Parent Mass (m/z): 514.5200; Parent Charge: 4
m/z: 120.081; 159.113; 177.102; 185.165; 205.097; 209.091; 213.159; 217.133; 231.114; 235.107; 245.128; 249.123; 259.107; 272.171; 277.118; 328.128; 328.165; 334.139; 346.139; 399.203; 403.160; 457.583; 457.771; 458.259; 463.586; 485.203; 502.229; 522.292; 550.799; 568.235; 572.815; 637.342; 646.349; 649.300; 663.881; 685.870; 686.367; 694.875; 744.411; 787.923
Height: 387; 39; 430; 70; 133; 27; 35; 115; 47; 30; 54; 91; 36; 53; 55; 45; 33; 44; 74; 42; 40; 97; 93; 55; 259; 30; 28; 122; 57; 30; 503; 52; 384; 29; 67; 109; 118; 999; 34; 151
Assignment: GFEFSVPFTEMKLRPRN (secure, 99%)
Chemical formula: C94H143N25O25S
Calculated mass: 2054.0408 Da
Error: +4.9 ppm
Organism: Homo sapiens
Neutral mass: 2054.051 Da
Order not fixed by the main ion series: G1-F2, M11-N17
Peaks accounted for:
457.771 y7^2+
522.292 y8^2+
572.815 y9^2+
646.349 y10^2+
694.875 y11^2+
463.586 y11^3+
744.411 y12^2+
787.923 y13^2+
205.097 b2
334.139 b3
568.235 b5
637.342 y10-H2O^2+
685.870 y11-H2O^2+
686.367 y11-NH3^2+
649.300 b6-H2O
177.102 a2
217.133 int PF-CO
231.114 int FT-H2O
235.107 int FS
245.128 int PF
249.123 int FT
259.107 int FE-H2O
277.118 int FE
120.081 imm F

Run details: Organism of origin: Homo sapiens. Fragment ions were generated by HCD.